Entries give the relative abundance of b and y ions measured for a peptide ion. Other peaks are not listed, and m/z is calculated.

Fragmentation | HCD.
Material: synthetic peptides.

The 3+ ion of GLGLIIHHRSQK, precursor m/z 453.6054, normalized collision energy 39
147.113[7.00] [y1]
171.113[49.00] [b2]
228.134[13.00] [b3]
328.185[8.00] [y5 2+]
341.218[2.00] [b4]
362.203[6.00] [y3]
396.715[56.01] [y6 2+]
421.256[3.00] [b8 2+]
453.257[22.00] [y7 2+]
509.799[9.00] [y8 2+]
518.305[21.00] [y4]
566.341[3.00] [y9 2+]
594.852[22.00] [y10 2+]
655.363[100.00] [y5]
792.422[99.02] [y6]
905.506[46.00] [y7]
1018.590[10.00] [y8]

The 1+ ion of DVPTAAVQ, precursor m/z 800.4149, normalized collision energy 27
215.103[2.00] [b2]
312.155[4.00] [b3]
317.182[10.00] [y3]
388.219[4.00] [y4]
413.203[4.00] [b4]
484.240[50.00] [b5]
586.320[100.00] [y6]

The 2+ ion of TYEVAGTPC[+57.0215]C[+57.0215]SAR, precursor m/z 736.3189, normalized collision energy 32
175.119[6.00] [y1]
246.156[3.00] [y2]
265.118[54.00] [b2]
333.188[3.00] [y3]
375.655[7.00] [y6 2+]
394.161[54.98] [b3]
493.229[13.00] [b4]
564.266[2.00] [b5]
653.249[4.00] [y5]
750.302[85.01] [y6]
851.350[14.00] [y7]
908.371[99.02] [y8]
979.419[100.00] [b9]
1078.477[40.99] [y10]
1207.519[32.01] [y11]

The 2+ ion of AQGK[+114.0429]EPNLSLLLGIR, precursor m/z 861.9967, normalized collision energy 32
175.119[4.00] [y1]
200.103[7.00] [b2]
257.124[2.00] [b3]
345.224[8.00] [y3]
458.309[6.00] [y4]
499.262[6.00] [b4]
548.348[1.00] [y10 2+]
571.393[6.00] [y5]
628.305[10.00] [b5]
684.477[4.00] [y6]
733.938[2.00] [y12 2+]
762.449[3.00] [y13 2+]
771.509[13.00] [y7]
884.593[5.00] [y8]
998.636[5.00] [y9]
1095.688[100.00] [y10]
1224.731[31.01] [y11]
1466.869[1.00] [y12]
1523.890[10.00] [y13]

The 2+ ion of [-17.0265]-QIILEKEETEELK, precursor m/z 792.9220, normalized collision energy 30
147.113[62.99] [y1]
225.123[2.00] [b2]
260.197[77.00] [y2]
338.207[100.00] [b3]
389.239[20.00] [y3]
451.292[52.98] [b4]
503.259[22.00] [y8 2+]
518.282[13.00] [y4]
534.285[1.00] [b9 2+]
567.780[23.00] [y9 2+]
580.334[16.00] [b5]
619.330[26.00] [y5]
624.322[66.99] [y10 2+]
680.864[35.01] [y11 2+]
708.429[2.00] [b6]
737.406[1.00] [y12 2+]
748.372[30.00] [y6]
837.472[15.00] [b7]
877.415[72.02] [y7]
966.514[15.00] [b8]
1005.510[85.01] [y8]
1067.562[5.00] [b9]
1134.552[66.99] [y9]
1196.604[8.00] [b10]
1247.637[30.00] [y10]
1325.647[20.00] [b11]
1360.721[2.00] [y11]
1438.731[6.00] [b12]

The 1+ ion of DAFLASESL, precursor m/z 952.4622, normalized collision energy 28
187.071[6.00] [b2]
219.134[9.00] [y2]
334.140[100.00] [b3]
447.224[56.98] [b4]
506.246[12.00] [y5]
518.261[39.99] [b5]
605.293[13.00] [b6]
619.330[10.00] [y6]
734.336[5.00] [b7]
821.368[6.00] [b8]